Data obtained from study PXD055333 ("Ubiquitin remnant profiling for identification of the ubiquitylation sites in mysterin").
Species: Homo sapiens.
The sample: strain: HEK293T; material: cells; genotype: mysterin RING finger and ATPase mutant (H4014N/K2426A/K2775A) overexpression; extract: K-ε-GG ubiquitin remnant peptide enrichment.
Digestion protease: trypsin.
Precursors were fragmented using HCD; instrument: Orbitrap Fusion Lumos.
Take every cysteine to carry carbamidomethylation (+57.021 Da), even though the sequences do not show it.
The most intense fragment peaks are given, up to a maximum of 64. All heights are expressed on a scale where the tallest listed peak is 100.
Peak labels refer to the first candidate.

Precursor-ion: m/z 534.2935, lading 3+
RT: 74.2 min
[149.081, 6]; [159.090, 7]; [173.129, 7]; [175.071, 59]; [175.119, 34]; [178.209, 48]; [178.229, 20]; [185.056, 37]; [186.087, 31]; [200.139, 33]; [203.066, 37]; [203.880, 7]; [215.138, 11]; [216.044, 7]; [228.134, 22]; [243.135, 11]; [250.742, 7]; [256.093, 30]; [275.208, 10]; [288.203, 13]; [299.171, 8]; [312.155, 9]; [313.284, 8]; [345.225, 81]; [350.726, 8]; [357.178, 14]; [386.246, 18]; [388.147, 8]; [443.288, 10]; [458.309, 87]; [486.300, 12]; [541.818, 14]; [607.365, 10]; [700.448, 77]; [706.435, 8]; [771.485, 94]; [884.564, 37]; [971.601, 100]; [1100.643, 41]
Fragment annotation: a2 (175.071) | y1 (175.119) | b2-H2O (185.056) | int. AN (186.087) | int. NL-CO (200.139) | b2 (203.066) | int. LE-CO (215.138) | int. NL (228.134) | int. LE (243.135) | b3-H2O (256.093) | y2 (288.203) | int. ANL (299.171) | y3 (345.225) | y5^2+ (350.726) | int. NLE (357.178) | y6^2+ (386.246) | b4 (388.147) | y4 (458.309) | y8^2+ (486.300) | y9-H2O^2+ (541.818) | y10^2+ (607.365) | y5 (700.448) | y6 (771.485) | y7 (884.564) | y8 (971.601) | y9 (1100.643)
Matches:
1. DSANLESLAK[GG]LGIR (confidence 99%)
Formula: C67H117N21O24
Bonds covered: 11 of 13
Protein match: Dual specificity protein phosphatase 9 (DUSP9, Q99956)
Protein positions: 218-231
Protein's organism: Homo sapiens
Observed mass: 1599.859 Da
Order not fixed by the main ion series: D1-S2, A3-N4